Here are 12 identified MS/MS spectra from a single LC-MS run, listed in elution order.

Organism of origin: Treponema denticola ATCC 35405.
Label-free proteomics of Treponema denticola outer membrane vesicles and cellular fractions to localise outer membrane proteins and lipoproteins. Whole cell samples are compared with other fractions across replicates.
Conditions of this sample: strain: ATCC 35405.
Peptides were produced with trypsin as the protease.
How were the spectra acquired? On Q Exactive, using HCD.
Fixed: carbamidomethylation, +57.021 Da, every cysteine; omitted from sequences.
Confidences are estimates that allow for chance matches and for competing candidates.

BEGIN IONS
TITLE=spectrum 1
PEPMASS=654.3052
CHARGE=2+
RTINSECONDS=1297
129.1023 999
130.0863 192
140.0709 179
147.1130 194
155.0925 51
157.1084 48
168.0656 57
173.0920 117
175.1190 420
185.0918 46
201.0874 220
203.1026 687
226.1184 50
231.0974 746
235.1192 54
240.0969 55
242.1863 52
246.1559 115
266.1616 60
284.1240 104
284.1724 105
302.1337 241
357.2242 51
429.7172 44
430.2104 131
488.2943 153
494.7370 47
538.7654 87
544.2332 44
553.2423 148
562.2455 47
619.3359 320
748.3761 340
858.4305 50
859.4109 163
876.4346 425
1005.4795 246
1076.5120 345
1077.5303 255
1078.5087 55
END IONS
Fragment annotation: y1-H2O = 157.1084, EA-CO internal = 173.0920, y1 = 175.1190, EA internal = 201.0874, a2 = 203.1026, b2 = 231.0974, y2 = 246.1559, b3-H2O = 284.1240, b3 = 302.1337, y3-NH3 = 357.2242, y7-H2O^2+ = 429.7172, y7-NH3^2+ = 430.2104, y4 = 488.2943, y9^2+ = 538.7654, y5 = 619.3359, y6 = 748.3761, y7-H2O = 858.4305, y7-NH3 = 859.4109, y7 = 876.4346, y8 = 1005.4795, y9 = 1076.5120
Leading candidate: TEAEQEMNKAR picked at isotope +1
Reliability: 0.90
Protein: Treponemal membrane protein, putative (TDE_2433, Q73JI5); Residues the ladder does not order: T1-E2, N8-K9

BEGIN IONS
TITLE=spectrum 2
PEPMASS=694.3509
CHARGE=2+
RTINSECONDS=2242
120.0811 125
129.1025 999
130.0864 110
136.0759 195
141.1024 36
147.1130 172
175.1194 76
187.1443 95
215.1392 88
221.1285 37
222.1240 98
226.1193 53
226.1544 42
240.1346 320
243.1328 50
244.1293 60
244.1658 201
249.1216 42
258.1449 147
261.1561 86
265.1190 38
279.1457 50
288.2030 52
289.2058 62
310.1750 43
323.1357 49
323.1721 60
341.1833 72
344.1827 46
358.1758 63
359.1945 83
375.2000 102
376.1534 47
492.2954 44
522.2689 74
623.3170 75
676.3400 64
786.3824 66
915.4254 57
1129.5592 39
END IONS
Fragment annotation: immonium F = 120.0811, y1-H2O = 129.1025, y1-NH3 = 130.0864, immonium Y = 136.0759, y1 = 147.1130, TI-CO internal = 187.1443, TI internal = 215.1392, b2-H2O = 240.1346, IE internal = 243.1328, y2-NH3 = 244.1293, b2 = 258.1449, y2 = 261.1561, YT internal = 265.1190, b3-H2O = 341.1833, TIE internal = 344.1827, y3-NH3 = 358.1758, b3 = 359.1945, y3 = 375.2000, y4 = 522.2689, y5 = 623.3170, y6 = 786.3824, y7 = 915.4254, y9 = 1129.5592
Leading candidate: EKTIEYTFNNK picked at isotope +1
Reliability: 0.99
Protein: Transglutaminase-like domain-containing protein (TDE_1451, Q73MQ7); Residues the ladder does not order: E1-K2

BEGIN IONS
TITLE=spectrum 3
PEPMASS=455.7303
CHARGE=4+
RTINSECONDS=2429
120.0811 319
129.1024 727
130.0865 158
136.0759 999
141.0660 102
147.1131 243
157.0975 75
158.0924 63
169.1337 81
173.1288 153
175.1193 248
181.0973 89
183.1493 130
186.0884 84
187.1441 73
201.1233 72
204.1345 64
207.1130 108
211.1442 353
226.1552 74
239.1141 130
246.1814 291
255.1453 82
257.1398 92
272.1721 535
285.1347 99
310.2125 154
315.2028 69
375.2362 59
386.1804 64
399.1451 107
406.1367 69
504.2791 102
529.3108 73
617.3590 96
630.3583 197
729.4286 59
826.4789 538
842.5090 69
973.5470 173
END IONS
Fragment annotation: immonium F = 120.0811, a2 = 129.1024, immonium Y = 136.0759, b2 = 157.0975, y1-NH3 = 158.0924, VT-CO internal = 173.1288, y1 = 175.1193, GGA internal = 186.0884, VT internal = 201.1233, TH internal = 239.1141, y2-NH3 = 255.1453, HF-CO internal = 257.1398, y2 = 272.1721, HF internal = 285.1347, THF internal = 386.1804, CTH internal = 399.1451, y4 = 529.3108, y5 = 630.3583, y6 = 729.4286, y7 = 826.4789, y8 = 973.5470
Leading candidate: VGGAYCTHFPVTKEPR picked at isotope +1
Reliability: 0.99
Protein: Oligoendopeptidase F, putative (TDE_2001, Q73L64); Residues the ladder does not order: V1-G2, G3-H8, K13-E14

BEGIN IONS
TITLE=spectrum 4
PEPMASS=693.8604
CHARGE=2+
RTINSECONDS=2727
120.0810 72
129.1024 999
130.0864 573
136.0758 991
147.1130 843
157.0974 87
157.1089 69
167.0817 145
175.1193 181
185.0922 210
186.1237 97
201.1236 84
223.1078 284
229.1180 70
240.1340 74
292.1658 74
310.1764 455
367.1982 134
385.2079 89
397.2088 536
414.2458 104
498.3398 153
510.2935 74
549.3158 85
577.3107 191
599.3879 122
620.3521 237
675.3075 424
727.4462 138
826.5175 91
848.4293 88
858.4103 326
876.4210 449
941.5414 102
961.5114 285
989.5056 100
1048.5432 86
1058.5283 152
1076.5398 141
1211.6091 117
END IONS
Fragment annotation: y1-H2O = 129.1024, y1-NH3 = 130.0864, immonium Y = 136.0758, y1 = 147.1130, PS-CO internal = 157.0974, PS-H2O internal = 167.0817, PS internal = 185.0922, SI internal = 201.1236, y2-H2O = 292.1658, y2 = 310.1764, PSIS internal = 385.2079, y3 = 397.2088, b4 = 414.2458, y4 = 510.2935, a5 = 549.3158, b5 = 577.3107, b6-NH3 = 675.3075, a8 = 848.4293, b8-H2O = 858.4103, b8 = 876.4210, a9 = 961.5114, b9 = 989.5056, a10 = 1048.5432, b10-H2O = 1058.5283, b10 = 1076.5398
Leading candidate: RSGLYDPSISYK picked at isotope +1
Reliability: 0.99
Protein: Treponemal membrane protein, putative (TDE_2433, Q73JI5); Residues the ladder does not order: R1-L4, D6-S8

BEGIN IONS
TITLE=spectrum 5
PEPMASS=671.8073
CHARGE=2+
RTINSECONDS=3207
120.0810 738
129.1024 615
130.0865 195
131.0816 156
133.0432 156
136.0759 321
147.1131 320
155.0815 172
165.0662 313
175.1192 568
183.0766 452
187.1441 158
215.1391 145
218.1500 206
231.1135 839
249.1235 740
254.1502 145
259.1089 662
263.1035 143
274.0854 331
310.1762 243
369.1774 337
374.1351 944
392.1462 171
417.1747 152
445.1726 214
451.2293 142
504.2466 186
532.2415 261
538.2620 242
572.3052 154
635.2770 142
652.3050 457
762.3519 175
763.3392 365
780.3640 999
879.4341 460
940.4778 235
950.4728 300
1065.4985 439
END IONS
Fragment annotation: immonium F = 120.0810, y1 = 175.1192, a2 = 249.1235, b2-H2O = 259.1089, FD internal = 263.1035, b3-H2O = 374.1351, b3 = 392.1462, b4-H2O = 445.1726, y3 = 451.2293, y4 = 538.2620, y5-NH3 = 635.2770, y5 = 652.3050, y6-H2O = 762.3519, y6-NH3 = 763.3392, y6 = 780.3640, y7 = 879.4341, y8 = 950.4728, y9 = 1065.4985
Leading candidate: EFDAVQNSFER picked at isotope +1
Reliability: 0.99
Protein: Methyl-accepting chemotaxis domain protein (TDE_0169, Q73RC1); Residues the ladder does not order: E1-F2, F9-E10

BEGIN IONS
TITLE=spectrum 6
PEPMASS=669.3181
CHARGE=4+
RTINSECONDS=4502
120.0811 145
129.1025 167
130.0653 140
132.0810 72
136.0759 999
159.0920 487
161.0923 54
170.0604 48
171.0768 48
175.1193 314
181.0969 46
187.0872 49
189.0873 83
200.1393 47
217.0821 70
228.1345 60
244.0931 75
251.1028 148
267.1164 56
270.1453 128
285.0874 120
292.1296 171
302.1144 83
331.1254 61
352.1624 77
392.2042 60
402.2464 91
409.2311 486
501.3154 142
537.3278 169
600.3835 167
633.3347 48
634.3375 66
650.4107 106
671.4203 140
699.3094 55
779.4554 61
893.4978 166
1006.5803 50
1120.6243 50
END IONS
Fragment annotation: immonium Y = 136.0759, immonium W = 159.0920, a2 = 161.0923, b2-H2O = 171.0768, y1 = 175.1193, b2 = 189.0873, NL-CO internal = 200.1393, SE internal = 217.0821, NL internal = 228.1345, EN internal = 244.0931, YS internal = 251.1028, b3-H2O = 270.1453, YQ internal = 292.1296, WD internal = 302.1144, SEN internal = 331.1254, y3-NH3 = 392.2042, y3 = 409.2311, y4 = 537.3278, y5 = 650.4107, y6 = 779.4554, y7 = 893.4978, y8 = 1006.5803, y9 = 1120.6243
Leading candidate: TSVYQMYWDYSENLNEIKPHR picked at isotope +1
Reliability: 0.90
Protein: Tex protein, putative (TDE_1012, Q73NY8); Residues the ladder does not order: T1-S2, V3-E12, P19-H20

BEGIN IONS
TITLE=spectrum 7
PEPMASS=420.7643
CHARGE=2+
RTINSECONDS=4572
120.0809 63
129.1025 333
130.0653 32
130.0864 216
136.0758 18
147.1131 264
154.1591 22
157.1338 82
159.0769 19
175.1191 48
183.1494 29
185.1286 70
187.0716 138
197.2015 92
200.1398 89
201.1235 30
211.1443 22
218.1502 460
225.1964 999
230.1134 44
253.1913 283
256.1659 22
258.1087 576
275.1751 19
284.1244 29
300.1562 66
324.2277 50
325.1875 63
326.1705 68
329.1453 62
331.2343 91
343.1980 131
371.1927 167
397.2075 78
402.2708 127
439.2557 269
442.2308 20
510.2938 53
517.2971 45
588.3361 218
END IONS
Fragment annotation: y1-H2O = 129.1025, y1-NH3 = 130.0864, y1 = 147.1131, IA-CO internal = 157.1338, AD-CO internal = 159.0769, IA internal = 185.1286, AD internal = 187.0716, y2-H2O = 200.1398, y2-NH3 = 201.1235, y2 = 218.1502, a2 = 225.1964, b2 = 253.1913, AIA internal = 256.1659, ADA internal = 258.1087, IAD internal = 300.1562, b3 = 324.2277, y3 = 331.2343, IADA internal = 371.1927, y4 = 402.2708, b4 = 439.2557, b5 = 510.2938, y5 = 517.2971, y6 = 588.3361
Leading candidate: (+26)-IIADAIAK
Reliability: 0.90
Precursor mass error: +2.8 ppm; Protein: Chaperonin GroEL (groEL, Q73NH7); Residues the ladder does not order: I1-I2

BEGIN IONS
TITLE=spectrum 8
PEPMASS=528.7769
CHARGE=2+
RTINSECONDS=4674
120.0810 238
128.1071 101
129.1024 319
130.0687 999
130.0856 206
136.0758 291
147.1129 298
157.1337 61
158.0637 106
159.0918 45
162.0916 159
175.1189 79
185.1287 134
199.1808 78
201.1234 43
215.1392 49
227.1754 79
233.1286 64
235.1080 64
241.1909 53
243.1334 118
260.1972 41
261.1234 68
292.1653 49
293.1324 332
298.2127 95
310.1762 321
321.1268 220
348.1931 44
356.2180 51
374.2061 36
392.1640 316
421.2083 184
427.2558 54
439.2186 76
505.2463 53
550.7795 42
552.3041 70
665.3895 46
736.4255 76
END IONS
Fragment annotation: y1-H2O = 129.1024, a1 = 130.0687, y1-NH3 = 130.0856, immonium Y = 136.0758, y1 = 147.1129, AL-CO internal = 157.1337, b1 = 158.0637, AL internal = 185.1287, LI-CO internal = 199.1808, IE-CO internal = 215.1392, LI internal = 227.1754, YA internal = 235.1080, IE internal = 243.1334, y2-H2O = 292.1653, a2 = 293.1324, ALI internal = 298.2127, y2 = 310.1762, b2 = 321.1268, YAL internal = 348.1931, LIE internal = 356.2180, b3 = 392.1640, y3-H2O = 421.2083, ALIE internal = 427.2558, y3 = 439.2186, b4 = 505.2463, y4 = 552.3041, y5 = 665.3895, y6 = 736.4255
Leading candidate: (+26)-MYALIEYK
Reliability: 0.90
Precursor mass error: +2.9 ppm; Protein: Large ribosomal subunit protein bL21 (rplU, Q73LW1); Residues the ladder does not order: none

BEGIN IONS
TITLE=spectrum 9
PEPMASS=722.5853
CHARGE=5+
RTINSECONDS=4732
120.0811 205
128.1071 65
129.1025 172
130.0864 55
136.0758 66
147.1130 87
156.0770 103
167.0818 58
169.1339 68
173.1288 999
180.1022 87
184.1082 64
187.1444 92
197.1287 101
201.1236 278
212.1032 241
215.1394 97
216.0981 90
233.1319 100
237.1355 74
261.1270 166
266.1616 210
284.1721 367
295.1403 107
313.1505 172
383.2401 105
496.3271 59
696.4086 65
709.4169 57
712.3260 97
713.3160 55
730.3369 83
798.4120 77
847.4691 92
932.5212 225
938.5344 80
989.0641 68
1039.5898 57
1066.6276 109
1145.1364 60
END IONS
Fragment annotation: immonium F = 120.0811, y1-H2O = 129.1025, y1-NH3 = 130.0864, y1 = 147.1130, a2 = 173.1288, NP-CO internal = 184.1082, LT-CO internal = 187.1444, LT-H2O internal = 197.1287, b2 = 201.1236, NP internal = 212.1032, LT internal = 215.1394, TN internal = 216.0981, LM(ox)-CO internal = 233.1319, VH internal = 237.1355, LM(ox) internal = 261.1270, y2-H2O = 266.1616, y2 = 284.1721, TNP-H2O internal = 295.1403, TNP internal = 313.1505, y3 = 383.2401, y4 = 496.3271, y6 = 696.4086, y12^2+ = 709.4169, b8-H2O = 712.3260, b8-NH3 = 713.3160, b8 = 730.3369, y14^2+ = 847.4691, y16^2+ = 932.5212, y8 = 938.5344, y17^2+ = 989.0641, y18^2+ = 1039.5898, y9 = 1066.6276, y20^2+ = 1145.1364
Leading candidate: TVGNDTAALM(ox)LTNPNTLGLFETHIKEIAEIVHK picked at isotope +2
Reliability: 0.90
Protein: Probable glycine dehydrogenase (decarboxylating) subunit 2 (gcvPB, P62031); Residues the ladder does not order: T1-V2, G3-A8, L9-N13, P14-N15, G18-L19, F20-E21, T22-I24, E26-I27, A28-E29

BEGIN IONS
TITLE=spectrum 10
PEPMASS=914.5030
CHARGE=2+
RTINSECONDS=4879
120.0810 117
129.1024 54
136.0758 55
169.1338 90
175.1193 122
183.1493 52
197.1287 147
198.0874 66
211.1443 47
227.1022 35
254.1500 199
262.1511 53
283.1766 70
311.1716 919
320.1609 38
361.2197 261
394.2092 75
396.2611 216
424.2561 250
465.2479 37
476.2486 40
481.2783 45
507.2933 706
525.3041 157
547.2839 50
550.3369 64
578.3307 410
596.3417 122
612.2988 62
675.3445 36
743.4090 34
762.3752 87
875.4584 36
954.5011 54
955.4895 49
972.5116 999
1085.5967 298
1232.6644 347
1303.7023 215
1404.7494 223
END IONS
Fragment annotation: immonium F = 120.0810, a2 = 169.1338, y1 = 175.1193, LP-CO internal = 183.1493, b2 = 197.1287, LP internal = 211.1443, b3 = 254.1500, y2 = 262.1511, a4 = 283.1766, b4 = 311.1716, TAF internal = 320.1609, y3 = 361.2197, a5 = 396.2611, b5 = 424.2561, y4 = 476.2486, b6-H2O = 507.2933, b6 = 525.3041, y5 = 547.2839, b7-H2O = 578.3307, b7 = 596.3417, PLSQAD internal = 612.2988, y6 = 675.3445, b8 = 743.4090, y7 = 762.3752, y8 = 875.4584, y9-H2O = 954.5011, y9-NH3 = 955.4895, y9 = 972.5116, y10 = 1085.5967, y11 = 1232.6644, y12 = 1303.7023, y13 = 1404.7494
Leading candidate: (+26)-LGGGLTAFLPLSQADVSR
Reliability: 0.90
Precursor mass error: +1.3 ppm; Protein: Cytidylate kinase (cmk, Q73KY7); Residues the ladder does not order: L1-G2

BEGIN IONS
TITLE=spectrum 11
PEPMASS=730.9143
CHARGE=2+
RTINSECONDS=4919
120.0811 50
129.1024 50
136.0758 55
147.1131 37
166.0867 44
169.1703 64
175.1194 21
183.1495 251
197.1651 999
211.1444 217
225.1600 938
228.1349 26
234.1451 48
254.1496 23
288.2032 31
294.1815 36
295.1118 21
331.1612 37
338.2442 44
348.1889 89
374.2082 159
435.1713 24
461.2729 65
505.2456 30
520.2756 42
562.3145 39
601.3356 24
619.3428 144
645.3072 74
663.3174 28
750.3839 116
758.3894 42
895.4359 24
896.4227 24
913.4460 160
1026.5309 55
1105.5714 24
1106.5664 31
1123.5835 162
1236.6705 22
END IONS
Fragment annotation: y1-H2O = 129.1024, immonium Y = 136.0758, y1 = 147.1131, IP-CO internal = 183.1495, a2 = 197.1651, IP internal = 211.1444, b2 = 225.1600, LN internal = 228.1349, y2 = 234.1451, YM internal = 295.1118, y3-NH3 = 331.1612, b3 = 338.2442, y3 = 348.1889, PLY internal = 374.2082, y4 = 461.2729, PLYM internal = 505.2456, y5 = 562.3145, y6-H2O = 601.3356, y6 = 619.3428, PLYMGT internal = 663.3174, y7 = 750.3839, y8-H2O = 895.4359, y8-NH3 = 896.4227, y8 = 913.4460, y9 = 1026.5309, y10-H2O = 1105.5714, y10-NH3 = 1106.5664, y10 = 1123.5835, y11 = 1236.6705
Leading candidate: (+26)-VVIPLYMGTLNSK
Reliability: 0.85
Precursor mass error: +2.2 ppm; Protein: Major outer sheath protein (TDE_0405, F7IWF6); Residues the ladder does not order: V1-V2

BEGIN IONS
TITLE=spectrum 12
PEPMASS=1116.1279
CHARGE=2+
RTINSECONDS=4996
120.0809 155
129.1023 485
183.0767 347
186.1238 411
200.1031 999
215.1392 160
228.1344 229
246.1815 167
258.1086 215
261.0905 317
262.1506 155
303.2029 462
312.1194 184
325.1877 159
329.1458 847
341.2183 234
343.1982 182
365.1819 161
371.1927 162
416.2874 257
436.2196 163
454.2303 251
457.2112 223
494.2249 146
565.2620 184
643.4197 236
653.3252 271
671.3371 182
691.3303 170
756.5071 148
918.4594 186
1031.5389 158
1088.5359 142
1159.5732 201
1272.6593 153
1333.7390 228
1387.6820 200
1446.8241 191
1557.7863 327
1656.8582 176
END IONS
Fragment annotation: immonium F = 120.0809, b2-NH3 = 183.0767, GK internal = 186.1238, b2 = 200.1031, IT internal = 215.1392, LN internal = 228.1344, y2 = 246.1815, QE internal = 258.1086, y3 = 303.2029, b3-NH3 = 312.1194, b3 = 329.1458, LNL internal = 341.2183, LGTA internal = 343.1982, QEL internal = 371.1927, y4 = 416.2874, y6 = 643.4197, b7-H2O = 653.3252, b7 = 671.3371, y12 = 1333.7390, y13 = 1446.8241
Leading candidate: AQELGTAIITEEAFLNLIGKV picked at isotope +1
Reliability: 0.99
Protein: DNA ligase (ligA, Q73MH0); Residues the ladder does not order: A1-Q2, L4-A7, T10-L15, N16-L17, K20-V21